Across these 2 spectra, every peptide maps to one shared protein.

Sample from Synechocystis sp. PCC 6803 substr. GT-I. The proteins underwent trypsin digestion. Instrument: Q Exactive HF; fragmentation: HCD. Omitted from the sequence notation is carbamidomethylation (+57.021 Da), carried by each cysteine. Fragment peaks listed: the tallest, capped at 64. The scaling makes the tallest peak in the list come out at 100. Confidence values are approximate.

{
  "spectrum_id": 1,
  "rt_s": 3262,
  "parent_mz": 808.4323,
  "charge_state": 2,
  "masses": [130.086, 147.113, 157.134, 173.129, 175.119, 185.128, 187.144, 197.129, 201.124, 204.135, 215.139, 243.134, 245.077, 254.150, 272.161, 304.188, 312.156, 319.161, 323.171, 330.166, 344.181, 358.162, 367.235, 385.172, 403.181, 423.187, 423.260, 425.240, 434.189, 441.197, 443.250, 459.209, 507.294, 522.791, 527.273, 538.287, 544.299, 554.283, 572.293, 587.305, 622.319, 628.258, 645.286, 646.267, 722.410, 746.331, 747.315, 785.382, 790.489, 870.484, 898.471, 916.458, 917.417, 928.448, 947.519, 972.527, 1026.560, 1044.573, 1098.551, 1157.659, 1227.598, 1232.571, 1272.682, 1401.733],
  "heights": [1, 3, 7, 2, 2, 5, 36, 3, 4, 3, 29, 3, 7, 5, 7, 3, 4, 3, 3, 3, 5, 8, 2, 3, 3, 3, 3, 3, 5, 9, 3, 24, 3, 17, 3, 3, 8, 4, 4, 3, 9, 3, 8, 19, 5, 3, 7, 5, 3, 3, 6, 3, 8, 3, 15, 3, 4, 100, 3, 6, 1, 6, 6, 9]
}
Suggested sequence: TLEDLPPQALDYLK
ID confidence: almost certain
Explained peaks:
y1-NH3	130.086
y1	147.113
int(AL-CO)	157.134
int(AL)	185.128
a2	187.144
b2-H2O	197.129
b2	215.139
int(LE)	243.134
int(ED)	245.077
int(PPQ)	323.171
b3	344.181
int(LED)	358.162
y3	423.260
b4-H2O	441.197
b4	459.209
int(PPQAL)	507.294
y9^2	522.791
y4	538.287
a5	544.299
b5-H2O	554.283
b5	572.293
int(PPQALD)	622.319
y6	722.410
y8	947.519
y9-H2O	1026.560
y9	1044.573
y10	1157.659
y11	1272.682
y12	1401.733

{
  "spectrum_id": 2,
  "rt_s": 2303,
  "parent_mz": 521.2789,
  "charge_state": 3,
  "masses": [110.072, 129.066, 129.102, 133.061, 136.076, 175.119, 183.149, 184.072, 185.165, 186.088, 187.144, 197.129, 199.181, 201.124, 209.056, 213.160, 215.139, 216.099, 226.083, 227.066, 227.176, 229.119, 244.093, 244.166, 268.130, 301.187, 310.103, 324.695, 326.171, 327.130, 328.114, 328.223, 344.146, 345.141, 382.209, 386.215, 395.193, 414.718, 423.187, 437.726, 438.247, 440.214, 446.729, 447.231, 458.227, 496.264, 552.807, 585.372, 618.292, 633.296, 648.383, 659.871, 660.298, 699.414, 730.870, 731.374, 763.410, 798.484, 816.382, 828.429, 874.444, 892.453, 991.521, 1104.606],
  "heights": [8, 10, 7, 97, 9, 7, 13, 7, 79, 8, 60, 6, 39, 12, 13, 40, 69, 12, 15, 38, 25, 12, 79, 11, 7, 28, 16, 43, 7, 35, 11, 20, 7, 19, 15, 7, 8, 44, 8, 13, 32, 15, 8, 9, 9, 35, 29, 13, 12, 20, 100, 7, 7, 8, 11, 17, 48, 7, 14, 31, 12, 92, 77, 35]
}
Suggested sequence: DQTIIVEDPIHGPK
ID confidence: almost certain
Explained peaks:
imm(H)	110.072
y1-H2O	129.102
int(IV-CO)	185.165
int(TI-CO)	187.144
int(TI-H2O)	197.129
int(II-CO)	199.181
int(VE-CO)	201.124
int(IV)	213.160
int(TI)	215.139
a2	216.099
b2-H2O	226.083
b2-NH3	227.066
int(II)	227.176
int(VE)	229.119
b2	244.093
y2	244.166
y3	301.187
y6^2	324.695
int(DPI)	326.171
b3-H2O	327.130
b3-NH3	328.114
int(TII)	328.223
int(VED)	344.146
b3	345.141
y7^2	382.209
y8-H2O^2	437.726
y4	438.247
b4-H2O	440.214
y8^2	446.729
y8^2 iso1	447.231
b4	458.227
y9^2	496.264
y10^2	552.807
y6	648.383
y12^2	659.871
y7	763.410
y8-H2O	874.444
y8	892.453
y9	991.521
y10	1104.606

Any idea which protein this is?
Adenylosuccinate synthetase (purA, P73290).

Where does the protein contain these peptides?
TLEDLPPQALDYLK (386-399), DQTIIVEDPIHGPK (419-432).

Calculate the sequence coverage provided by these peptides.
Coverage 6% (28/444 residues).